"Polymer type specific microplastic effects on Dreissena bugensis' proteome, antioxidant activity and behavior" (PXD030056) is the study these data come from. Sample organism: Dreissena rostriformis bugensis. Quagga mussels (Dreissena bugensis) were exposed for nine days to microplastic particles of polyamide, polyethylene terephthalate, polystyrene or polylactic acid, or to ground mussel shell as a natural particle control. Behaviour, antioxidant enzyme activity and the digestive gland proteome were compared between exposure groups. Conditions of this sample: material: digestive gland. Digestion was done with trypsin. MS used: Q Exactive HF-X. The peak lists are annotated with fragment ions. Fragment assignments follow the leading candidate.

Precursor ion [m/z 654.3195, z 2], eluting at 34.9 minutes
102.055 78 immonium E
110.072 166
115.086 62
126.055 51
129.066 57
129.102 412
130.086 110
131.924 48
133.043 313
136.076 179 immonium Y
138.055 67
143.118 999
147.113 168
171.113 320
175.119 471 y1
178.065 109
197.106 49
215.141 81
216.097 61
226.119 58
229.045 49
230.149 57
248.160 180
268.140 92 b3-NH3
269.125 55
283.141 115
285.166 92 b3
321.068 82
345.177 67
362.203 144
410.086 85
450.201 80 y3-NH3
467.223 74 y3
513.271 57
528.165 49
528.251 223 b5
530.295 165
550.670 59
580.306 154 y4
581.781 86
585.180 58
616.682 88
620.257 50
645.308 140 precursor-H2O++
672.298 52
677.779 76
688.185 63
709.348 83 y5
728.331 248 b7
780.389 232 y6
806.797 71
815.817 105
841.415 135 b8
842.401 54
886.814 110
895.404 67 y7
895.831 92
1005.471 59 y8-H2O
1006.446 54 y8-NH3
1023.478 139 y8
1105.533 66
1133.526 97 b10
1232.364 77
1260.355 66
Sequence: GGR(+14.02)QDAEIYER 85%; alternatively none of these 15%
Modified residues: methylation on R3
Theoretical neutral mass: 1306.6266 Da
Precursor error: -1.6 ppm
Share of listed intensity explained: 33%
Backbone bonds with an ion: 7 of 10
Observed mass: 1306.624 Da